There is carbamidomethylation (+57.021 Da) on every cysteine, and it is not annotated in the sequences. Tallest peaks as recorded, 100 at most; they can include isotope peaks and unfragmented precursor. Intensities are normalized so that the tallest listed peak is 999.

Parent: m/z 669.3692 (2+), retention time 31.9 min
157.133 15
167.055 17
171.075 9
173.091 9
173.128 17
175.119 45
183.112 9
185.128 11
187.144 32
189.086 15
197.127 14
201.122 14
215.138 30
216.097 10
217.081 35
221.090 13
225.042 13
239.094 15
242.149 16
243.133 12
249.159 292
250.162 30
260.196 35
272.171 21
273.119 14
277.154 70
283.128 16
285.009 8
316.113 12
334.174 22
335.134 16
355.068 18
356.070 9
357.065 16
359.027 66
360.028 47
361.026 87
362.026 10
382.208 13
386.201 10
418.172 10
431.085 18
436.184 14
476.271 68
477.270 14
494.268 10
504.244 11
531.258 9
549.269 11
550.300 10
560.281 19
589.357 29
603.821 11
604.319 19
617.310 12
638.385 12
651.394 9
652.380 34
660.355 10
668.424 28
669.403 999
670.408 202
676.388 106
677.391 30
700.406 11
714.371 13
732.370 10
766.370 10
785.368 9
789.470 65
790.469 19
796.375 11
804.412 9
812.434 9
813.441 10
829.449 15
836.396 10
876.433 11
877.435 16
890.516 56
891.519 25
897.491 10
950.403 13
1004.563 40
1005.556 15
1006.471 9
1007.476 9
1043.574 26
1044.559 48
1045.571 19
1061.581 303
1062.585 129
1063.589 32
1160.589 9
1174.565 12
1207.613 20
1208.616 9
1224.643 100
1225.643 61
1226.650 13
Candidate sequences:
1) IYGNTLSISEIK (99%)
Modified residues: none | Share of listed intensity explained: 49% | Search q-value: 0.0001 | Precursor neutral mass: 1336.724 Da | Residues whose order the peaks leave open: S9-E10, I11-K12
Peaks accounted for:
| m/z | ion |
|---|---|
| 260.196 | y2 |
| 476.271 | y4 |
| 589.357 | y5 |
| 676.388 | y6 |
| 789.470 | y7 |
| 890.516 | y8 |
| 1004.563 | y9 |
| 1061.581 | y10 |
| 1224.643 | y11 |
| 277.154 | b2 |
| 334.174 | b3 |
| 549.269 | b5 |
| 494.268 | y9-NH3++ |
| 1043.574 | y10-H2O |
| 1044.559 | y10-NH3 |
| 1207.613 | y11-NH3 |
| 603.821 | y11-H2O++ |
| 604.319 | y11-NH3++ |
| 531.258 | b5-H2O |
| 249.159 | a2 |
| 660.355 | prec-H2O++ |
| 173.128 | int. LS-CO |
| 183.112 | int. LS-H2O |
| 187.144 | int. TL-CO |
| 189.086 | int. SE-CO |
| 197.127 | int. TL-H2O |
| 201.122 | int. LS |
| 215.138 | int. TL |
| 216.097 | int. NT |
| 217.081 | int. SE |
| 221.090 | int. YG |
| 243.133 | int. EI |
| 273.119 | int. GNT |
| 335.134 | int. YGN |
| 386.201 | int. GNTL |
| 436.184 | int. YGNT |
| 250.162 | a2 isotope |
| 477.270 | y4 isotope |
| 677.391 | y6 isotope |
| 790.469 | y7 isotope |
| 891.519 | y8 isotope |
| 1045.571 | y10-NH3 isotope |
| 1062.585 | y10 isotope |
| 1063.589 | y10 2nd isotope |
| 1208.616 | y11-NH3 isotope |
| 1225.643 | y11 isotope |
| 1226.650 | y11 2nd isotope |

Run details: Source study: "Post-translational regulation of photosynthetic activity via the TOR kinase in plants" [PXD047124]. Sample origin: Nicotiana benthamiana. The sample: material: leaf; treatment: biotin labelling; time: 2 h; extract: streptavidin enrichment of biotinylated proteins. Protein digestion was performed with trypsin. Mass spectrometer: Q Exactive. Fragmentation method: HCD.